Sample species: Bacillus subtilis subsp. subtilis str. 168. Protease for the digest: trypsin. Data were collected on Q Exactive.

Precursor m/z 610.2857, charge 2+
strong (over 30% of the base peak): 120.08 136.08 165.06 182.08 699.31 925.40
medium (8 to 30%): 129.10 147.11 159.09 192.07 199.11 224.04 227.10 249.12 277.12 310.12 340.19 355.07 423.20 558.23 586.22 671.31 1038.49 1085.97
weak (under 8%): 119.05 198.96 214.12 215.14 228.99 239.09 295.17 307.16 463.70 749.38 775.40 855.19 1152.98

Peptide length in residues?
10 residues in total.

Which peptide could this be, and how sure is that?
FEDGHLPEIY
Certainty: firm, 99%
Not ruled out: none found

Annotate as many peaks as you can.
[(120.08, "imm. F"), (136.08, "imm. Y"), (182.08, "y1+"), (199.11, "internal-PE-CO"), (227.10, "internal-PE"), (249.12, "a2+"), (277.12, "b2+"), (295.17, "y2+"), (310.12, "internal-DGH"), (340.19, "internal-LPE"), (423.20, "internal-DGHL"), (558.23, "a5+"), (586.22, "b5+"), (671.31, "a6+"), (699.31, "b6+"), (925.40, "b8+"), (1038.49, "b9+")]

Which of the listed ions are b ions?
b2, b5, b6, b8 and b9.

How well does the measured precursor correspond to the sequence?
Calculated m/z: 610.2851; error: +0.9 ppm.